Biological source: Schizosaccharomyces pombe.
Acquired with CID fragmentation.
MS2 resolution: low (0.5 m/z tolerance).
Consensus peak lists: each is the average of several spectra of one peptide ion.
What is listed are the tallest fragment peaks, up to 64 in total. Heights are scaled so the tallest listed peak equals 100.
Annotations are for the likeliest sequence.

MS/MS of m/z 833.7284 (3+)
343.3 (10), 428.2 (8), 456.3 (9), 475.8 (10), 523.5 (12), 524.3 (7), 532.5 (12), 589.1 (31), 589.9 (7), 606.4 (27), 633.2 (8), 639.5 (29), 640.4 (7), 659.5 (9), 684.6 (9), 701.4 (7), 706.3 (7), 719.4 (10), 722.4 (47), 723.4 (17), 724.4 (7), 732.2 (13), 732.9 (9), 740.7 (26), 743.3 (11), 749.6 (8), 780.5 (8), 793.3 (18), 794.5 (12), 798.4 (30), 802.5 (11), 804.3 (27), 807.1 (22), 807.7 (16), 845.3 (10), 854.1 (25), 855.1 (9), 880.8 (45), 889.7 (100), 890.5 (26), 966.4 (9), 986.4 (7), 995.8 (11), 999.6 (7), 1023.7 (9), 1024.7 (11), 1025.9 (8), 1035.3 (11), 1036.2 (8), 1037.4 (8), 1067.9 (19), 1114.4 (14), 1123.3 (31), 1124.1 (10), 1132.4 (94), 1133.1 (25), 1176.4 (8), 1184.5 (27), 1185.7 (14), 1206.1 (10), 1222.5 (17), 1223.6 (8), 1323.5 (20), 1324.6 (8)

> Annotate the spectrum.
b8^2 = 475.8; b9^2 = 532.5; b10^2 = 589.1; b11^2 = 639.5; y7 = 722.4; y7+i = 723.4; b13^2 = 732.2; b14-H2O^2 = 780.5; y8 = 793.3; b15^2 = 854.1; b16-H2O^2 or b16-NH3^2 = 880.8; b16^2 = 889.7; b18-H2O^2 = 986.4; b18^2 = 995.8; b20^2 = 1067.9; b21-H2O^2 = 1123.3; b21^2 = 1132.4; b10 = 1176.4; y12 = 1222.5; y12+i = 1223.6; y13 = 1323.5; y13+i = 1324.6

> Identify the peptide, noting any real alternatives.
RLM[Oxidation]APTYTLLTGQDEAPDGSEFA - 99%

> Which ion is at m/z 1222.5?
Identity of m/z 1222.5: y12 - the last 12 residues (GQDEAPDGSEFA), charge 1+.

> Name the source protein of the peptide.
Adenine phosphoribosyltransferase (apt1, O42842), residues 166 to 188.

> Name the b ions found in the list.
b8, b9, b10, b11, b13, b15, b16, b18, b20 and b21.

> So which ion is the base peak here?
That peak, m/z 889.7, is b16^2: the first 16 residues (RLMAPTYTLLTGQDEA), charge 2+.